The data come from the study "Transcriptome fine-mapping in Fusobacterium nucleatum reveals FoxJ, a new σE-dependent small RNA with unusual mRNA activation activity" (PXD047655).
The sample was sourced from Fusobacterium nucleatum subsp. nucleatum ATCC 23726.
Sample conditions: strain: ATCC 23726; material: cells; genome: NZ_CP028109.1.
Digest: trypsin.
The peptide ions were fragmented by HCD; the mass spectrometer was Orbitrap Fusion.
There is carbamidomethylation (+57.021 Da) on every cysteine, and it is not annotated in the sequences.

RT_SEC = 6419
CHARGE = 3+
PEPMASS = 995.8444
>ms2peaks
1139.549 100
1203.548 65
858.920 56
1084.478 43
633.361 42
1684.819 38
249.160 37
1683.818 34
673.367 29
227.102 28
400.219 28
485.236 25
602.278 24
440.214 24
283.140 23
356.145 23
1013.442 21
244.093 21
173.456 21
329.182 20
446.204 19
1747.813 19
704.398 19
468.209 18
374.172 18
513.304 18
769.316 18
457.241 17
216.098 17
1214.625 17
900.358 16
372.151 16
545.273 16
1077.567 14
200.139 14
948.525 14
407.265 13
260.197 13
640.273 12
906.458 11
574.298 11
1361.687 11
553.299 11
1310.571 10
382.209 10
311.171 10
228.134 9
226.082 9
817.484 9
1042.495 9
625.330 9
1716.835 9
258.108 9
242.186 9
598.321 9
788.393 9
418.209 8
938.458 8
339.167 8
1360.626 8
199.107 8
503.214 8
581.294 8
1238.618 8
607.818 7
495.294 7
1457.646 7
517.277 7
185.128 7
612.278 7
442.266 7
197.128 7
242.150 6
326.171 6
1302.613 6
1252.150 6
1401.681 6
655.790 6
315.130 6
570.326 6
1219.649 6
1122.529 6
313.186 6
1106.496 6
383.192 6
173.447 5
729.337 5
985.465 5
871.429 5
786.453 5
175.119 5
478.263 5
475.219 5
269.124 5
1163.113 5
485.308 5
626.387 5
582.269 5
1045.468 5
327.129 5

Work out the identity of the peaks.
y1 +R 175.119; y4 +TTT 478.263; y5 +F 625.330; y6 +Y 788.393; y9 +GNM[Oxidation] 1106.496; y10 +P 1203.548; y10++ 602.278; y11 +V 1302.613; y15 1747.813; y16++ +K 938.458; b3 +GAE 258.108; b4 +N 372.151; b5 +I 485.236; b6 +L 598.321; y7-CH4SO 871.429; y9-CH4SO 1042.495; y10-CH4SO 1139.549; y11-CH4SO 1238.618; y12-CH4SO 1401.681; y15-CH4SO 1683.818; y16-CH4SO++ 906.458; b6-NH3 581.294; a5 457.241; a6 570.326; y15-CH4SO isotope 1684.819

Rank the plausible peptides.
GAENILSQIAIKPGQYVPGNM[Oxidation]YFTTTR - 0.98

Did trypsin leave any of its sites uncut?
It has none.

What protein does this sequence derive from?
Tyrosine phenol-lyase (tpl, Q8RHM6), residues 104 to 130.

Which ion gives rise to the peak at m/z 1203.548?
Peak m/z 1203.548 -> y10: the last 10 residues (PGNMYFTTTR), charge 1+.